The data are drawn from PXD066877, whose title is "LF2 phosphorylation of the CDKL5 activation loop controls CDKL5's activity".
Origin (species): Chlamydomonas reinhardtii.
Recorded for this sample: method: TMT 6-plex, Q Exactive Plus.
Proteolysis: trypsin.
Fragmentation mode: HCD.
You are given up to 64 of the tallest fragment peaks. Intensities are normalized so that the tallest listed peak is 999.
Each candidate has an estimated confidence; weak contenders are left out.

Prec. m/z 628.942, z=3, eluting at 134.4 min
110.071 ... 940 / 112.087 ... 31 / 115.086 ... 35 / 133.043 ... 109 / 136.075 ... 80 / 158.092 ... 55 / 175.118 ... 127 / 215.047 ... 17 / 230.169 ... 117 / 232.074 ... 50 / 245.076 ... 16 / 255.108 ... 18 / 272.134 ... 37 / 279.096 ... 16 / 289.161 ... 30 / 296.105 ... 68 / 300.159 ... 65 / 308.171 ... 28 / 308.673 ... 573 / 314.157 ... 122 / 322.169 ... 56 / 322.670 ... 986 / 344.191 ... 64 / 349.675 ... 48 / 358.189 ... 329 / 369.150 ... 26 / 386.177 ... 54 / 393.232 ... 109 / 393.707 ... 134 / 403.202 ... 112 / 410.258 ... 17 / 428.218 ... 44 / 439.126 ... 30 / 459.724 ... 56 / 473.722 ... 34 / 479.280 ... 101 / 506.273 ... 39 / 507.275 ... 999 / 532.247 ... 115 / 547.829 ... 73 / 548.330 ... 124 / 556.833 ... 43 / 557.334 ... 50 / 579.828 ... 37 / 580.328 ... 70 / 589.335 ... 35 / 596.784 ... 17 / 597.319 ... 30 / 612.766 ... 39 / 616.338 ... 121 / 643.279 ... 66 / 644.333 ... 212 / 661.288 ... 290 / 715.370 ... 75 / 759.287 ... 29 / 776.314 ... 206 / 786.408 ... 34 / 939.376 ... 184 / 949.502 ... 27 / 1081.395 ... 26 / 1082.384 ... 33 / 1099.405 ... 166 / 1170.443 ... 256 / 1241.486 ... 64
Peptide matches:
* (tmt)-YNHAAC(cam)YDEENNR 99%
Modifications: a TMT 6/10/11-plex tag on the N-terminus and carbamidomethylation on C6
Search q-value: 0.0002
Neutral mass: 1883.804 Da
Peak identities:
H immonium 110.071
R-NH3 immonium 112.087
C(cam) immonium 133.043
Y immonium 136.075
y1-NH3 158.092
y1 175.118
cleaved tag 230.169
int(AC(cam)) 232.074
int(DE) 245.076
y2-NH3 272.134
int(YD) 279.096
y2 289.161
b3-NH3^2 314.157
b3^2 322.670
b4-NH3^2 349.675
b4^2 358.189
y3-NH3 386.177
b1 393.232
b5^2 393.707
y3 403.202
int(C(cam)YD) 439.126
b6^2 473.722
a2 479.280
b2 507.275
y4 532.247
b8^2 612.766
a3 616.338
y5-H2O 643.279
b3 644.333
y5 661.288
b4 715.370
y6-NH3 759.287
y6 776.314
b5 786.408
y7 939.376
y8-H2O 1081.395
y8-NH3 1082.384
y8 1099.405
y9 1170.443
y10 1241.486